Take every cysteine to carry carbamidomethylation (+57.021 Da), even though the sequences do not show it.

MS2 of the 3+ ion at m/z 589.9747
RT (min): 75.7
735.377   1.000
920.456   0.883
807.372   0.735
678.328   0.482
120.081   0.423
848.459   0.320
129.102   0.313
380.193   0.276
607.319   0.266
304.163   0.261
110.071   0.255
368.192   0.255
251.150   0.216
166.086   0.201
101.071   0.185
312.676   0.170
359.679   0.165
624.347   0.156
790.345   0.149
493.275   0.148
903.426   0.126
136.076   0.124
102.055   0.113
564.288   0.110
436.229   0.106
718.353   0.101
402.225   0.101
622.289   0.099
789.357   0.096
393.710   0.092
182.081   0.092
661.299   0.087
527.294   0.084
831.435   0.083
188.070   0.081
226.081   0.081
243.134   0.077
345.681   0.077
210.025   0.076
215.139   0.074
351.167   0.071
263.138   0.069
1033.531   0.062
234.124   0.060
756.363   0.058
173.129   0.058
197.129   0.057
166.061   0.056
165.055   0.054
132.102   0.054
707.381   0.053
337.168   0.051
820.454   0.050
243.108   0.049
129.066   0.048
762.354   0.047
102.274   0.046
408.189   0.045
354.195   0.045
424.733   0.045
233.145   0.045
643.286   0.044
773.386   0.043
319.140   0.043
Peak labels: y1 +F 166.086; y3 +RN 436.229; y4 +Q 564.288; y5 +N 678.328; y6 +E 807.372; y7 +L 920.456; y8 +I 1033.531; b2 +IH 251.150; b3 +E 380.193; b4 +I 493.275; b5 +N 607.319; b5 2+ 304.163; b6 +Q 735.377; b6 2+ 368.192; b7 +I 848.459; b7 2+ 424.733; y5-NH3 661.299; y6-H2O 789.357; y6-NH3 790.345; y7-NH3 903.426; b6-NH3 718.353; b6-NH3 2+ 359.679; b7-NH3 831.435; a6 707.381; int EI-CO 215.139; int NQ 243.108; int EI 243.134; Q immonium 101.071; E immonium 102.055; H immonium 110.071; F immonium 120.081
Best hit: IHEINQILENQRNF (secure)
Formula: C77H122N24O24; Matched intensity: 74%; Backbone bonds with an ion: 11 of 13; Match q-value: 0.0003; Protein's organism: Homo sapiens

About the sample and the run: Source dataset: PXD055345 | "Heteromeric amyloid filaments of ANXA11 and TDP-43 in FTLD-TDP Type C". The analysed material came from Homo sapiens. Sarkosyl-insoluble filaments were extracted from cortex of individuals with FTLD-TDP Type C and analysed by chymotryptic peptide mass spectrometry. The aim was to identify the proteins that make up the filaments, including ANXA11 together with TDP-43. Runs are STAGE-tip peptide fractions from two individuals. The sample: material: prefrontal cortex, sarkosyl-insoluble filament extract; clinical group: FTLD-TDP type C; extract: sarkosyl-insoluble, chymotrypsin digest; fraction: 1. Enzymatic digestion was performed using chymotrypsin. Mass spectrometer Q Exactive Plus, fragmentation HCD.